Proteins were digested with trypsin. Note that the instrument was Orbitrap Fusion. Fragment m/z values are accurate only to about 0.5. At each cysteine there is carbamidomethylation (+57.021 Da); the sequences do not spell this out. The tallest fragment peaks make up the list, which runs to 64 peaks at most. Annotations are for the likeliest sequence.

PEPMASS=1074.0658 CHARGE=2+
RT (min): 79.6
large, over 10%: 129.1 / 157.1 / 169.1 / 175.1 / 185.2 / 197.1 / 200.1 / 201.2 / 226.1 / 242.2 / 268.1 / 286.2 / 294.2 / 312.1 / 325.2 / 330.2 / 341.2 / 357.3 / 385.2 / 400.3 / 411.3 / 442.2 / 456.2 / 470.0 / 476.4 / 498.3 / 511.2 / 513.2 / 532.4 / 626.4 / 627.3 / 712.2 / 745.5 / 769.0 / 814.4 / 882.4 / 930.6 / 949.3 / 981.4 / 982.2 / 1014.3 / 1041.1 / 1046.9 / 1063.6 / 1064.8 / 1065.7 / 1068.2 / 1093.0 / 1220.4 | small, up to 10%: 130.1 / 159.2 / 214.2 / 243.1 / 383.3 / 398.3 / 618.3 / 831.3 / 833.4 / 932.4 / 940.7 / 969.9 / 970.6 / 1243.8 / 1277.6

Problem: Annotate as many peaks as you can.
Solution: y1-H2O = 157.1, b2-H2O = 169.1, y1 = 175.1, b3-H2O = 268.1, b3 = 286.2, a4 = 357.3, y4-NH3 = 383.3, b4 = 385.2, y4 = 400.3, b5 = 498.3, y10++ = 532.4, b7 = 626.4, y19++ = 981.4, y10 = 1063.6

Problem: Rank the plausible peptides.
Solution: ADVVIAGVPFDTGVSYRPGAR, near certain

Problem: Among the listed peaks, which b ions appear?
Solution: b3, b4, b5 and b7.

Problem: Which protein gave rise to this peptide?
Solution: Agmatinase (MSMEI_4349, I7GDH8), residues 37 to 57.